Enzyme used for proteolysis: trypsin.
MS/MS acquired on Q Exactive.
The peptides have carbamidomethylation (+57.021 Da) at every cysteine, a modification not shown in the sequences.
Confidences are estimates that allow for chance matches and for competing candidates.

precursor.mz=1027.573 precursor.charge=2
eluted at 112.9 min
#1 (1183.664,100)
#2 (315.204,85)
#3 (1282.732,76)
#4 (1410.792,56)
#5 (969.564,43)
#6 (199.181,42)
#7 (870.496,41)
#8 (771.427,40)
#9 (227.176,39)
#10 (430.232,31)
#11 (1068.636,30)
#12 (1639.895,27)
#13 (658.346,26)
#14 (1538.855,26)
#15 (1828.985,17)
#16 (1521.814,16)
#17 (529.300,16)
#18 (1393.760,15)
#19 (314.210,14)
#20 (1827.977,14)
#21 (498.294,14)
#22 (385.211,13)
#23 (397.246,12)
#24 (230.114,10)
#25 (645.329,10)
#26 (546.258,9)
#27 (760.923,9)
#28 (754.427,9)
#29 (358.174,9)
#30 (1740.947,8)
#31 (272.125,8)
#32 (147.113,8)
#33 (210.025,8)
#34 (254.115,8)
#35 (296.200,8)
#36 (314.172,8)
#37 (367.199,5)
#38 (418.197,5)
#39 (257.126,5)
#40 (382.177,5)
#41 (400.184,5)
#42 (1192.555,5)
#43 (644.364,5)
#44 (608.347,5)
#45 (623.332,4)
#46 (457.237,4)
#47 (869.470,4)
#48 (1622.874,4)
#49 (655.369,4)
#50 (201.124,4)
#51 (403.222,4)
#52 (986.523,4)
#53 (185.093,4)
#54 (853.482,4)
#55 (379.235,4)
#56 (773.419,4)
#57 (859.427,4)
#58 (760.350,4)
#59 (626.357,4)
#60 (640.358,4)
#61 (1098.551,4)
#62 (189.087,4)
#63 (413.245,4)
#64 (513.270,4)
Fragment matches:
y1 +K: 147.113
y3 +PA: 315.204
y4 +D: 430.232
y5 +V: 529.300
y6 +E: 658.346
y7 +L: 771.427
y8 +V: 870.496
y9 +V: 969.564
y10 +V: 1068.636
y11 +D: 1183.664
y12 +V: 1282.732
y13 +Q: 1410.792
y14 +Q: 1538.855
y15 +T: 1639.895
y16 +T: 1740.947
y17 +S: 1827.977
b2 +IL: 227.176
b3 +S: 314.210
b6 +TTQ: 644.364
b9 +QVD: 986.523
y2-NH3: 201.124
y13-NH3: 1393.760
y14-NH3: 1521.814
y14-H2O 2+: 760.923
y15-NH3: 1622.874
b3-H2O: 296.200
b4-H2O: 397.246
b5-H2O: 498.294
b6-H2O: 626.357
b8-H2O: 853.482
a2: 199.181
int ST: 189.087
int TQ: 230.114
int QQ: 257.126
int VDV: 314.172
int TQQ: 358.174
int LSTT: 403.222
int STTQ: 418.197
y17 iso1: 1828.985
Putative peptide: ILSTTQQVDVVVLEVDPAK
Posterior probability: 99%
Competing matches: none found
Elemental formula: C91H156N22O31
Calculated monoisotopic mass: 2053.1307 Da
Backbone bonds with an ion: 16 of 18
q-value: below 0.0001
Observed mass: 2053.131 Da
Residues the ladder does not order: P17-A18